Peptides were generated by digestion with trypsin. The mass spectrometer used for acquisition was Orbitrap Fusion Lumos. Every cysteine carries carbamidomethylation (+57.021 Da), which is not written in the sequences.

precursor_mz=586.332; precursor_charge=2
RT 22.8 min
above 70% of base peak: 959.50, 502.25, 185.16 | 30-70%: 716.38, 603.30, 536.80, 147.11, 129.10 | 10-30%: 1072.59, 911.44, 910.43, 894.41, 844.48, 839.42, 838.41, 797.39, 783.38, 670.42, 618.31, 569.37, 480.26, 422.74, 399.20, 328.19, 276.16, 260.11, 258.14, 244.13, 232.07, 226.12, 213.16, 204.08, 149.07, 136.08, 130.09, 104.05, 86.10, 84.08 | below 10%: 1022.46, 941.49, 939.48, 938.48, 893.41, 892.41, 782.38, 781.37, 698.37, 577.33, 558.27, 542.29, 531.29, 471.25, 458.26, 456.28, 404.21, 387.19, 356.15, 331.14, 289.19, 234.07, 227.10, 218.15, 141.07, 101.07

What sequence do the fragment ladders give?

Given a precursor m/z of 586.332 and a charge of 2+, the neutral mass equals 1170.649 Da.

y ladder as read from the C-terminus, with water plus a proton (19.018) as the base:
y1 147.11: +128.09 = K
y2 276.16: +129.05 = E
y4 502.25: +226.09 = possibly E + P (order not shown)
y5 603.30: +101.05 = T
y6 716.38: +113.08 = L/I
y7 844.48: +128.10 = K
y8 959.50: +115.02 = D
y9 1072.59: +113.09 = L/I
From the last y ion up to MH+: 99.07 = V

b series, reading in from the N-terminus, initial value a proton (1.007):
b2 213.16: +212.15 = possibly L/I + V (order not shown)
b3 328.19: +115.03 = D
b4 456.28: +128.09 = K
b5 569.37: +113.09 = L/I
b6 670.42: +101.05 = T

Putting the steps together: VLDKLT(226.09 Da)EK. This is not a full sequence. L = Leu or Ile.

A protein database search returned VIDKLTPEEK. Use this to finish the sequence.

PE accounts for the 226.09 gap (calc. 226.095).
Calculated mass 1170.650 Da; observed 1170.649 Da.

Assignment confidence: very strong
Fragment ions: 84.08 -> immonium K-NH3; 86.10 -> immonium L/I; 129.10 -> y1-H2O; 130.09 -> y1-NH3; 147.11 -> y1; 185.16 -> a2; 213.16 -> b2; 227.10 -> PE internal; 244.13 -> DK internal; 258.14 -> y2-H2O; 276.16 -> y2; 328.19 -> b3; 356.15 -> PEE internal; 387.19 -> y3-H2O; 422.74 -> y7^2; 456.28 -> b4; 458.26 -> DKLT internal; 471.25 -> y8-H2O^2; 480.26 -> y8^2; 502.25 -> y4; 536.80 -> y9^2; 569.37 -> b5; 577.33 -> p-H2O^2; 603.30 -> y5; 670.42 -> b6; 698.37 -> y6-H2O; 716.38 -> y6; 844.48 -> y7; 941.49 -> y8-H2O; 959.50 -> y8; 1072.59 -> y9